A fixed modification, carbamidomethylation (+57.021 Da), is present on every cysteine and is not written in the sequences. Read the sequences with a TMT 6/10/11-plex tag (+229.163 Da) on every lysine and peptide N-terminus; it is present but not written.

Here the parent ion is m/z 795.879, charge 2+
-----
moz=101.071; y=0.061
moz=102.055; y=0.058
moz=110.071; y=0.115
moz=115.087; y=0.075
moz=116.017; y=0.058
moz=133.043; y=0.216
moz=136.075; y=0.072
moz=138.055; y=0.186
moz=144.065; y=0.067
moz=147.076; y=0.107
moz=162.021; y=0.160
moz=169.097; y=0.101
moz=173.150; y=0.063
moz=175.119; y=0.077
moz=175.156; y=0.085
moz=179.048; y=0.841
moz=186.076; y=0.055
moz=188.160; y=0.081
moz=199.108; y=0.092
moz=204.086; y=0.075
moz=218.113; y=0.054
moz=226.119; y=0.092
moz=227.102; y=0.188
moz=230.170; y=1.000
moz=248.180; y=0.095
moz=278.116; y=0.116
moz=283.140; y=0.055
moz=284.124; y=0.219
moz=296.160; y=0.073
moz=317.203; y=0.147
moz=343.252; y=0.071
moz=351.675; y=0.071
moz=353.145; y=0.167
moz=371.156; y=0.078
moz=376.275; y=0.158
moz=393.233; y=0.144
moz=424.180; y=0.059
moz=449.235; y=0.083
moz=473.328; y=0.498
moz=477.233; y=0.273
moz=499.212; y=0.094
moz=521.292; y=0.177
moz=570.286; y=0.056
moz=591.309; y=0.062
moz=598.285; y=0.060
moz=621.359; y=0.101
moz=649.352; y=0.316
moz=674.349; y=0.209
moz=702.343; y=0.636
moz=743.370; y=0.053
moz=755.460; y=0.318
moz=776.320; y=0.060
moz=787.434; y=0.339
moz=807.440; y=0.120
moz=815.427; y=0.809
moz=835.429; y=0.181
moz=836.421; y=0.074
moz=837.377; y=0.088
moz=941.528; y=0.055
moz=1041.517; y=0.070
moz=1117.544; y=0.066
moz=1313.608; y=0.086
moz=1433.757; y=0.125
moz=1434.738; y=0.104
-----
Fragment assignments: 101.071 imm. Q, 102.055 imm. E, 133.043 imm. C(cam), 179.048 y1, 230.170 cleaved tag, 278.116 y2, 284.124 int. PEG, 317.203 b1, 371.156 int. PEGS, 449.235 a2, 477.233 b2, 499.212 int. PEGSAG, 674.349 a4, 702.343 b4, 776.320 y8, 787.434 a5, 815.427 b5, 1041.517 b7
Putative IDs:
1) SCPQLPEGSAGVC	0.99
PTMs: only the fixed ones; Cleavages seen: 7 of 12; Protein's organism: Equus caballus; Specificity: one end was not made by the enzyme; Residues the ladder does not order: P3-Q4, P6-E7, G8-G11

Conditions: This sample is of Equus caballus origin. Sample conditions: material: saliva; mixed conditions: acute abdominal disease and healthy horses with pooled internal standard. Cleaved with trypsin. Data acquired on Q Exactive Plus.